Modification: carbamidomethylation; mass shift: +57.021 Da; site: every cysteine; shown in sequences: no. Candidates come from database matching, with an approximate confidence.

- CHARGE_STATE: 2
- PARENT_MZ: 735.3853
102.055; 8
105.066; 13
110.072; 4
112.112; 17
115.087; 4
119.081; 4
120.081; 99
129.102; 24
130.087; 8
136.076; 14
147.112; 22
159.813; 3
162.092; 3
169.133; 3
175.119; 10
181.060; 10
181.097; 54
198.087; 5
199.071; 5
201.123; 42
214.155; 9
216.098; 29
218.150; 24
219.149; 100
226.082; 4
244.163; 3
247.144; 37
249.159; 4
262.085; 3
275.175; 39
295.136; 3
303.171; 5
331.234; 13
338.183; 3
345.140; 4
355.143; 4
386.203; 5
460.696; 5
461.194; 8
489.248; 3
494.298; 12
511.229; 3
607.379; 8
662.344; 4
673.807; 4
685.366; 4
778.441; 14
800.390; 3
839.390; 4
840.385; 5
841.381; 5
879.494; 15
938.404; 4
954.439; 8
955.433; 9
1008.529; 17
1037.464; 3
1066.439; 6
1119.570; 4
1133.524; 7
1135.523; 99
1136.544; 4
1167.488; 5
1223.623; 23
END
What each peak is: 102.06 -> immonium E; 120.08 -> immonium F; 129.10 -> y1-18; 130.09 -> y1-17; 136.08 -> immonium Y; 147.11 -> y1; 198.09 -> int. SQ-18; 201.12 -> y2-17; 216.10 -> int. SQ; 218.15 -> y2; 219.15 -> a2; 247.14 -> b2; 331.23 -> y3; 345.14 -> int. SQE; 386.20 -> int. TGNL; 494.30 -> y4; 607.38 -> y5; 778.44 -> y7; 879.49 -> y8; 1008.53 -> y9; 1119.57 -> y10-17; 1223.62 -> y11
Sequence: FVSQETGNLYIAK
ID confidence: 0.99
Theoretical neutral mass: 1468.7562 Da; Mass error: -0.1 ppm; Cleavages seen: 9 of 12; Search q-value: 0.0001; Neutral mass: 1468.756 Da; Order not shown by the fragments: F1-V2, S3-Q4, G7-N8

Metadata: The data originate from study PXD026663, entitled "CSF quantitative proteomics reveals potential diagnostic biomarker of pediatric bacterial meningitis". The origin of the sample is Homo sapiens. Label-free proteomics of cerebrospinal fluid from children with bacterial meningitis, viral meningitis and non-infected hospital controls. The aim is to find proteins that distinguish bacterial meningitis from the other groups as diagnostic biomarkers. Sample details: material: cerebrospinal fluid. Proteins were proteolysed with trypsin. Mass spectrometer used: Q Exactive. Fragment peaks have been charge-reduced to 1+ wherever their charge could be determined.